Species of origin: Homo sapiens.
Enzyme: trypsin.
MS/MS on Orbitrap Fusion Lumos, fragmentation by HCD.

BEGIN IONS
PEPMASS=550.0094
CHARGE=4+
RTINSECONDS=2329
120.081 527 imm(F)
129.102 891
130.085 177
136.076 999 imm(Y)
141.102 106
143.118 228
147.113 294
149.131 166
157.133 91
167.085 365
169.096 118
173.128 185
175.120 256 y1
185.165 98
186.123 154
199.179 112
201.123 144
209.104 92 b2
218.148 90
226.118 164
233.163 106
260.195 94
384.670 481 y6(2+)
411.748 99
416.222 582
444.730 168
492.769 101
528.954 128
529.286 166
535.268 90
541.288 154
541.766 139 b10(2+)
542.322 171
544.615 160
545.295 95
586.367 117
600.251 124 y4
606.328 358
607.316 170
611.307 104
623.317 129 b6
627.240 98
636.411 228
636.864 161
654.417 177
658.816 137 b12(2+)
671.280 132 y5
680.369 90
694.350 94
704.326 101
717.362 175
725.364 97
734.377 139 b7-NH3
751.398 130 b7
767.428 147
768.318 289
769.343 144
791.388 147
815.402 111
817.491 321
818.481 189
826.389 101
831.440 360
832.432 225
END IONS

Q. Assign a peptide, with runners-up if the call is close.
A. AHESVVKSEDFSLPAYM(ox)DR - 99%

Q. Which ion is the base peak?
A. Peak m/z 136.076 -> imm(Y): the immonium ion of tyrosine.